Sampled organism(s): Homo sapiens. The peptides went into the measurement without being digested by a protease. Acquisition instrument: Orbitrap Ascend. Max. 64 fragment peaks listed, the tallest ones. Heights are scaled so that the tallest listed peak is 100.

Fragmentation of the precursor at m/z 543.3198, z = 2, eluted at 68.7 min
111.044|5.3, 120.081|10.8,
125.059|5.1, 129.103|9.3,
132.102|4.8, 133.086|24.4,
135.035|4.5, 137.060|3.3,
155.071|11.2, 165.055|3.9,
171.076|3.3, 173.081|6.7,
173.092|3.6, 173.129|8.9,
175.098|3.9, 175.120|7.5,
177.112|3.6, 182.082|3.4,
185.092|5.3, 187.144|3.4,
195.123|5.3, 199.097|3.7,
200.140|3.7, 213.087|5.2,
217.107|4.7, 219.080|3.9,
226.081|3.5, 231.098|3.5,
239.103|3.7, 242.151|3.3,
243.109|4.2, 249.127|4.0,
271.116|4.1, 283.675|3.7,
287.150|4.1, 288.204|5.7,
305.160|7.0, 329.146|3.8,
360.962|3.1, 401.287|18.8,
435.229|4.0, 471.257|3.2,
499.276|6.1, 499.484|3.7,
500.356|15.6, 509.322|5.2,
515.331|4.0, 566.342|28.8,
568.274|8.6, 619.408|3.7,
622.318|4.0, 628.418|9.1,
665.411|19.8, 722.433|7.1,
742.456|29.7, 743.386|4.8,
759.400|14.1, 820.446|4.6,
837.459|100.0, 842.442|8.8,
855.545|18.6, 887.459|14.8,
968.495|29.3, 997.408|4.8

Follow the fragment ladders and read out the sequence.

Given a precursor m/z of 543.3198 and a charge of 2+, the neutral mass equals 1084.625 Da.

y ladder (C-terminus first), start = water + proton (19.018):
y1 175.120: +156.102 = R
y2 288.204: +113.084 = L/I
y3 401.287: +113.083 = L/I
y4 500.356: +99.069 = V
y5 628.418: +128.062 = Q
y6 742.456: +114.038 = N
y7 855.545: +113.089 = L/I
From the end of the y ladder to the whole peptide (MH+): 230.09 = a gap consistent with E + T

Result: <gap 230.09>LNQVLLR, incomplete where a mass is shown. Read L as L or I.

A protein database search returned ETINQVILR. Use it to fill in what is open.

Gap 230.09 -> ET (230.090)
Total: 1084.624 Da calculated, 1084.625 Da from the precursor.

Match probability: 99%
Assigned peaks: 175.120 (y1), 213.087 (b2-18), 231.098 (b2), 288.204 (y2), 401.287 (y3), 500.356 (y4), 568.274 (b5-18), 628.418 (y5), 742.456 (y6), 855.545 (y7)
Probable co-eluting peptide: RLPAAGVGDMV (2+, m/z 543.29): 249.127 (y2), 509.322 (b5), 566.342 (b6), 665.411 (b7), 722.433 (b8), 837.459 (b9), 968.495 (b10)